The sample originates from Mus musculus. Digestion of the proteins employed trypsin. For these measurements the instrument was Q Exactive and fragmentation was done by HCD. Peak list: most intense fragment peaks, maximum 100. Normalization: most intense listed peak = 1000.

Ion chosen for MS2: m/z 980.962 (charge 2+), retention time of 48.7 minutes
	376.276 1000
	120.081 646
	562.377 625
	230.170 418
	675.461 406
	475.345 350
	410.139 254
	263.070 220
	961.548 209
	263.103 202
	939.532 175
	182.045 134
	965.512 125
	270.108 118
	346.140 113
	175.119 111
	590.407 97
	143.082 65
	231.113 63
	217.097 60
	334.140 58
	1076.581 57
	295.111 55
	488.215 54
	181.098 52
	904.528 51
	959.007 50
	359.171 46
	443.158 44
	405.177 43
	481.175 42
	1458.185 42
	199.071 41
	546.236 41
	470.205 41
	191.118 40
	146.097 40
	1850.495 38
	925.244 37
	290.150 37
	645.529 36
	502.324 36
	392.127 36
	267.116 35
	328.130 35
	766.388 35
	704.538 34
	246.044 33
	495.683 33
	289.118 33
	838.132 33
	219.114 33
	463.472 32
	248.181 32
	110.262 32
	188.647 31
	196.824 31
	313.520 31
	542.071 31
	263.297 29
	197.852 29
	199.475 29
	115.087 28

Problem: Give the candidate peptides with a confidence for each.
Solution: AAFDM(ox)FDADGGGDISVK(tmt) [0.99]

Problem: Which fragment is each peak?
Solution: 115.087 -> a2+, 120.081 -> Imm-F, 143.082 -> b2+, 191.118 -> internal AF-CO, 219.114 -> internal AF, 230.170 -> intact tag, 263.070 -> internal DM(ox), 263.103 -> internal FD, 267.116 -> internal M(ox)F-CO, 290.150 -> b3+, 295.111 -> internal M(ox)F, 334.140 -> internal AFD, 376.276 -> y1+, 405.177 -> b4+, 410.139 -> internal FDM(ox), 475.345 -> y2+, 481.175 -> internal AFDM(ox), 488.215 -> b5-CH4SO+, 562.377 -> y3+, 675.461 -> y4+, 904.528 -> y7+, 961.548 -> y8+, 1076.581 -> y9+

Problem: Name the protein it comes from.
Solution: Troponin C, skeletal muscle (Tnnc2, P20801), residues 22 to 38.